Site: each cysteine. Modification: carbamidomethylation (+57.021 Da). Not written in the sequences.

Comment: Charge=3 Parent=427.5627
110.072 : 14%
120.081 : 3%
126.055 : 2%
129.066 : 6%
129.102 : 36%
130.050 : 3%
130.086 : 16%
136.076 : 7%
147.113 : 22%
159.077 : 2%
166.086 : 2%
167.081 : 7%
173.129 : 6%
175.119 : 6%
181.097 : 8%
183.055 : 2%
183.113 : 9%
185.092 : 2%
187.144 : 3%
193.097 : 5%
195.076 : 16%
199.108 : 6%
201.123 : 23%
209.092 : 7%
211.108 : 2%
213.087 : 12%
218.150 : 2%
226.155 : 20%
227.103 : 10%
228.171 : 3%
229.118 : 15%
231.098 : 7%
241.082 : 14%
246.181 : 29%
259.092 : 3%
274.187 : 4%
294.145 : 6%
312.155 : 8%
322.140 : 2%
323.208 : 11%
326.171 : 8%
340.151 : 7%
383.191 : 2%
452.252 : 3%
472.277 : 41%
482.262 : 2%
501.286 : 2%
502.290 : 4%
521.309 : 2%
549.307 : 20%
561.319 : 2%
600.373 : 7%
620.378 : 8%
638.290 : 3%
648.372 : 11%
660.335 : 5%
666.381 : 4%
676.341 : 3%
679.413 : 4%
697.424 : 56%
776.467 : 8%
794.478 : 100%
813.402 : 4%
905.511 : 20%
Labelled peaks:
* 129.10 = y1-18
* 130.09 = y1-17
* 147.11 = y1
* 199.11 = int EP-28
* 201.12 = int EV-28
* 209.09 = int EP-18
* 211.11 = int EV-18
* 226.16 = int PK
* 227.10 = int EP
* 228.17 = y2-18
* 229.12 = int EV
* 231.10 = a2
* 241.08 = b2-18
* 246.18 = y2
* 259.09 = b2
* 323.21 = int PPK
* 326.17 = int VEP
* 340.15 = b3-18
* 452.25 = int EPPK
* 472.28 = y4
* 549.31 = int PPKPE
* 600.37 = y5
* 648.37 = int PPKPEV
* 679.41 = y6-18
* 697.42 = y6
* 776.47 = y7-18
* 794.48 = y7
* 905.51 = y8-18
Top hit: EEVEPPKPEVK (0.99)
Formula: C57H93N13O20 | Theoretical neutral mass: 1279.6660 Da | Precursor mass error: +0.2 ppm | Matched intensity: 74% | Backbone bonds with an ion: 7 of 10

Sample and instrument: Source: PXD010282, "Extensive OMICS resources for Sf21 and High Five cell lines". Species in the dataset: Spodoptera frugiperda and Trichoplusia ni. Experimental condition: strain: Sf21; material: cells; extract: tryptic peptides, high pH reversed-phase prefractionated; method: MaxQuant Andromeda peak list, HCD FTMS. Peptides were produced with trypsin as the protease. The peak lists were processed by MaxQuant, which moves fragments of known charge to their 1+ m/z.